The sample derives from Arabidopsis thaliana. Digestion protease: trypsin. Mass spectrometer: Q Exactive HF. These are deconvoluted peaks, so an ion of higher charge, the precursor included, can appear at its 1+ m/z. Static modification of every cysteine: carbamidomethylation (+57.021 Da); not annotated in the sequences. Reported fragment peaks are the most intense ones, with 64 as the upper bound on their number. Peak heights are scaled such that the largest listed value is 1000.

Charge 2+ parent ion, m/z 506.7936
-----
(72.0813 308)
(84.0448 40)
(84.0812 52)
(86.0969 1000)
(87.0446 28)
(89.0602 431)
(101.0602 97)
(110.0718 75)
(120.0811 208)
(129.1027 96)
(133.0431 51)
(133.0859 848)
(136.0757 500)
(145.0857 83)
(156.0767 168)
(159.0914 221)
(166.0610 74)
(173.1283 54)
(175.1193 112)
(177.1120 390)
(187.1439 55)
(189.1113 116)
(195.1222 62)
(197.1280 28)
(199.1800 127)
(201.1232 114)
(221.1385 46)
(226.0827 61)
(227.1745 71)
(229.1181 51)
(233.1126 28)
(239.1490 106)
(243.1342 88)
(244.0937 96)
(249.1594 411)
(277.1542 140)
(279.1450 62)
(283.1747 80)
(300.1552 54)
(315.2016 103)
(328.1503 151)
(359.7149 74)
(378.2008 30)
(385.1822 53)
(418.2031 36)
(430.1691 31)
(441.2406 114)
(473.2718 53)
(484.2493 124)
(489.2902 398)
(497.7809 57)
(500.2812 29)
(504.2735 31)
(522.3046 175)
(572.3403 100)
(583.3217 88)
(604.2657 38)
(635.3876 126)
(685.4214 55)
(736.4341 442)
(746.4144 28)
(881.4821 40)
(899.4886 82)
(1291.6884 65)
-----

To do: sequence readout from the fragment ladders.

For precursor m/z 506.7936 and charge 2+: neutral mass 1011.573 Da.

y series, C-terminal residue first, counted from water plus a proton (19.018):
y1 175.1193: +156.1015 = R
y? 522.3046: +347.1853 = an open gap
y? 635.3876: +113.0830 = L/I
y? 736.4341: +101.0465 = T
y? 899.4886: +163.0545 = Y
Last y ion to whole peptide (MH+): 113.09 = L/I

The b-ion series, read from the N-terminus, with a start of 1.007 (one proton):
b2 277.1542: +276.1469 = a gap that could be L/I + Y
b3 378.2008: +101.0466 = T

Sequence with mass gaps: LYTL[gap 347.1853]R. L stands for leucine or isoleucine, which have the same mass.

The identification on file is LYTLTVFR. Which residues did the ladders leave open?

347.1853 = TVF (calculated 347.185)
Calculated mass 1011.575 Da; observed 1011.573 Da.

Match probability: 98%
Annotated peaks: 72.08 (imm. V), 86.10 (imm. L/I), 120.08 (imm. F), 136.08 (imm. Y), 173.13 (internal TV-CO), 175.12 (y1), 201.12 (internal TV), 249.16 (a2), 277.15 (b2), 359.71 (y6-H2O++), 378.20 (b3), 441.24 (y7-H2O++), 473.27 (b4-H2O), 497.78 (parent-H2O++), 522.30 (y4), 635.39 (y5), 736.43 (y6), 881.48 (y7-H2O), 899.49 (y7)